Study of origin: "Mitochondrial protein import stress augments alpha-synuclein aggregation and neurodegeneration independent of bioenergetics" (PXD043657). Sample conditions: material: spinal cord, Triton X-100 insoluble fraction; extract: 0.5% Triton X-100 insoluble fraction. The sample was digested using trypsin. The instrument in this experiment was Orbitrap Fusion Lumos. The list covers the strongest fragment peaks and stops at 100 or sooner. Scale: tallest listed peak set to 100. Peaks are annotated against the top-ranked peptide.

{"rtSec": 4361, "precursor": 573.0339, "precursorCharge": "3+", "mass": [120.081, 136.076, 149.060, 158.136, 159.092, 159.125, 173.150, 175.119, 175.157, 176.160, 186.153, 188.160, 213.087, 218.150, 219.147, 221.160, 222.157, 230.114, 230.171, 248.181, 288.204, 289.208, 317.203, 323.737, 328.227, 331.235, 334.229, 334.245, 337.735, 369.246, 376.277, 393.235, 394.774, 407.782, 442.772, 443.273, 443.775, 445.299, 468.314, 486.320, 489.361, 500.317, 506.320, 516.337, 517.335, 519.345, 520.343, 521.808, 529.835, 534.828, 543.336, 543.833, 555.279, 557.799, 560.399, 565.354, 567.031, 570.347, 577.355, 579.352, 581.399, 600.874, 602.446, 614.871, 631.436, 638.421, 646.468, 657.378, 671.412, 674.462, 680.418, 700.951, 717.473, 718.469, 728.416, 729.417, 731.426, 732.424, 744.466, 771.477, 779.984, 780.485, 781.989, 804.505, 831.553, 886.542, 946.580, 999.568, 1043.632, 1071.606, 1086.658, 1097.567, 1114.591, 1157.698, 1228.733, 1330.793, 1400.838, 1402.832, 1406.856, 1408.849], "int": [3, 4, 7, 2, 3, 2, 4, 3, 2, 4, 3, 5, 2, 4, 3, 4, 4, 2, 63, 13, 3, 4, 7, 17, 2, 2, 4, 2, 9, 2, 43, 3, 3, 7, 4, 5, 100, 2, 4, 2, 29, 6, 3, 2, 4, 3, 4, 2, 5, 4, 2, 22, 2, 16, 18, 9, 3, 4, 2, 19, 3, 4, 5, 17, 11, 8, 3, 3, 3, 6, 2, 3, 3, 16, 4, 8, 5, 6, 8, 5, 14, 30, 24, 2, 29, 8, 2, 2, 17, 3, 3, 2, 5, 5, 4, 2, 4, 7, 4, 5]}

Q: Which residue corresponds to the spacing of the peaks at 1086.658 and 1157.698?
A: The interval measures 71.040 and matches alanine (A), residue mass 71.037.

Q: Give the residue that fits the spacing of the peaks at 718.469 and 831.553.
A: Subtraction gives 113.084, which matches the residue mass of leucine or isoleucine (L/I) (113.084).

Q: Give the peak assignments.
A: 376.277 [y1 +K[TMT6plex]], 489.361 [y2 +L], 560.399 [y3 +A], 631.436 [y4 +A], 718.469 [y5 +S], 831.553 [y6 +L], 946.580 [y7 +D], 1043.632 [y8 +P], 700.951 [y9(2+) +K[TMT6plex]], 317.203 [b1 +[TMT6plex]-S], 674.462 [b2 +K[TMT6plex]], 337.735 [b2(2+)], 886.542 [b4 +PD], 443.775 [b4(2+)], 500.317 [b5(2+) +L], 1086.658 [b6 +S], 543.833 [b6(2+)], 1157.698 [b7 +A], 579.352 [b7(2+)], 1228.733 [b8 +A], 614.871 [b8(2+)], 671.412 [b9(2+) +L], 534.828 [b6-18(2+)], 570.347 [b7-18(2+)], 289.208 [a1], 646.468 [a2], 567.031 [parent-18(3+)], 213.087 [internal PD], 230.114 [internal SAA], 555.279 [internal PDLSAA], 230.171 [intact tag]

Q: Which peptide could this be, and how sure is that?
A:
  [TMT6plex]-SK[TMT6plex]PDLSAALK[TMT6plex]	99%